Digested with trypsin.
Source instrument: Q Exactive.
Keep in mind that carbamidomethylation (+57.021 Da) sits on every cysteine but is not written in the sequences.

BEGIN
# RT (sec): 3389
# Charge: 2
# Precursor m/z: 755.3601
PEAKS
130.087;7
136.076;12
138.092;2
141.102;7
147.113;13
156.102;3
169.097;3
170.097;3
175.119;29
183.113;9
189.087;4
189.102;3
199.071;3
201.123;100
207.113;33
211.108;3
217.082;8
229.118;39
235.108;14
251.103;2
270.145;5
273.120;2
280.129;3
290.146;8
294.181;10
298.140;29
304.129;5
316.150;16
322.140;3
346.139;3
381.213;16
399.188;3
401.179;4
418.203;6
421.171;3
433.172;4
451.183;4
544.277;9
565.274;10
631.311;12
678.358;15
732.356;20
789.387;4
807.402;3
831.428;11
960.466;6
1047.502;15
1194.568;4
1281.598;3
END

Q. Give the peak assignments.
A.
147.113  y1
294.181  y2
381.213  y3
544.277  y4
631.311  y5
732.356  y6
831.428  y7
960.466  y8
1047.502  y9
1194.568  y10
1281.598  y11
229.118  b2
316.150  b3
130.087  y1-NH3
211.108  b2-H2O
298.140  b3-H2O
201.123  a2
189.087  internal TS
199.071  internal SE-H2O
207.113  internal SF-CO
217.082  internal SE
235.108  internal SF
251.103  internal SY
304.129  internal SFS-H2O
322.140  internal SFS
451.183  internal SFSE
136.076  Y immonium

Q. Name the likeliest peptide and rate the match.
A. DLSFSEVTSYSFK, firm, 99%

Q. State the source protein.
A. Collagen alpha-1(XII) chain (COL12A1, A0A3Q2HPX3), residues 637 to 649.